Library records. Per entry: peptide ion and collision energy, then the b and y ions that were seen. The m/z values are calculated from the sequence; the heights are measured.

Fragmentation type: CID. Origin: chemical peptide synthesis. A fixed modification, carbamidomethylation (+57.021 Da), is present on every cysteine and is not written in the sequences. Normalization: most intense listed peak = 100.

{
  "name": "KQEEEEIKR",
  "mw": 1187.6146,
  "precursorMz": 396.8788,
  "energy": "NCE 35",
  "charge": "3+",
  "mz": [175.119, 208.653, 257.161, 273.174, 303.214, 337.695, 386.203, 387.169, 402.217, 416.298, 443.711, 466.738, 515.246, 530.767, 545.341, 644.289, 773.331],
  "i": [17, 58, 21, 21, 54, 62, 21, 100, 21, 21, 4, 42, 21, 96, 8, 8, 17],
  "ann": ["y1+", "y3++", "b2+", "y4++", "y2+", "y5++", "b3+", "b6++", "y6++", "y3+", "b7++", "y7++", "b4+", "y8++", "y4+", "b5+", "b6+"]
}

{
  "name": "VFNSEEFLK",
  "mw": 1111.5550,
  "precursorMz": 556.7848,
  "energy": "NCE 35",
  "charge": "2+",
  "mz": [247.144, 260.197, 361.187, 407.265, 433.716, 448.219, 507.251, 536.308, 577.262, 665.350, 706.304, 752.383, 853.373, 866.425, 966.457, 1013.494],
  "i": [26, 5, 7, 7, 4, 3, 12, 9, 2, 9, 3, 24, 4, 100, 7, 7],
  "ann": ["b2+", "y2+", "b3+", "y3+", "y7++", "b4+", "y8++", "y4+", "b5+", "y5+", "b6+", "y6+", "b7+", "y7+", "b8+", "y8+"]
}

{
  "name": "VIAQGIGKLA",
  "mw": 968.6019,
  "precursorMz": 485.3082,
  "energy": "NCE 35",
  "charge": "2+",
  "mz": [203.139, 213.160, 284.197, 331.234, 379.232, 384.242, 388.255, 412.255, 435.774, 440.784, 469.277, 501.340, 558.361, 582.361, 639.382, 686.420, 757.457, 767.477, 870.541, 880.561],
  "i": [20, 30, 9, 6, 15, 43, 29, 15, 2, 100, 8, 7, 30, 31, 5, 10, 75, 77, 2, 10],
  "ann": ["y2+", "b2+", "b3+", "y3+", "y8++", "b8++", "y4+", "b4+", "y9++", "b9++", "b5+", "y5+", "y6+", "b6+", "b7+", "y7+", "y8+", "b8+", "y9+", "b9+"]
}

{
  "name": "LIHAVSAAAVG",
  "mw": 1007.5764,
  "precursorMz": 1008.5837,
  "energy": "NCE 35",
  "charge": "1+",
  "mz": [435.271, 534.340, 621.372, 692.409, 763.446, 782.416, 834.483, 933.552],
  "i": [2, 3, 2, 6, 20, 1, 48, 100],
  "ann": ["b4+", "b5+", "b6+", "b7+", "b8+", "y9+", "b9+", "b10+"]
}